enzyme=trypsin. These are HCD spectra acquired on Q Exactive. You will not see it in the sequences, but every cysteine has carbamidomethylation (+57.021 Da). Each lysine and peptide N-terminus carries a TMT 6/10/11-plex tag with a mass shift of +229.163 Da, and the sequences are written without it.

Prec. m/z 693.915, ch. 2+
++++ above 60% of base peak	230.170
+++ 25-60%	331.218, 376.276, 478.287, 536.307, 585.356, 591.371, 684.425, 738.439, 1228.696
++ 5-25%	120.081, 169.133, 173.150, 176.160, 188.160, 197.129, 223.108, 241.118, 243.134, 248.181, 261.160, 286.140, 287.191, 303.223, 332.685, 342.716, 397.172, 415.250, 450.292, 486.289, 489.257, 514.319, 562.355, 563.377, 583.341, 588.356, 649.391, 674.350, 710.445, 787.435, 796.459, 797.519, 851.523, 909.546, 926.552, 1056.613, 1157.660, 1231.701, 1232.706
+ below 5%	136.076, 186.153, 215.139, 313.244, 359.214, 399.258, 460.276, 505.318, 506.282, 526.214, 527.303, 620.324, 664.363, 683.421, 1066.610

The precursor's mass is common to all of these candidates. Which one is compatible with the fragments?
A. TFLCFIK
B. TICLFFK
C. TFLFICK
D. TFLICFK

Answer: C
b and y ions that find a matching peak: 7 for A, 3 for B, 11 for C and 7 for D.

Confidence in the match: near certain, 99%
Peak labels: 230.170 whole tag, 376.276 y1, 591.371 b3, 478.287 b2, 738.439 b4, 536.307 y2, 331.218 b1, 649.391 y3, 796.459 y4, 120.081 immonium F, 1056.613 y6, 303.223 a1, 851.523 b5, 909.546 y5, 563.377 a3, 450.292 a2, 710.445 a4, 261.160 internal FL, 460.276 b2-H2O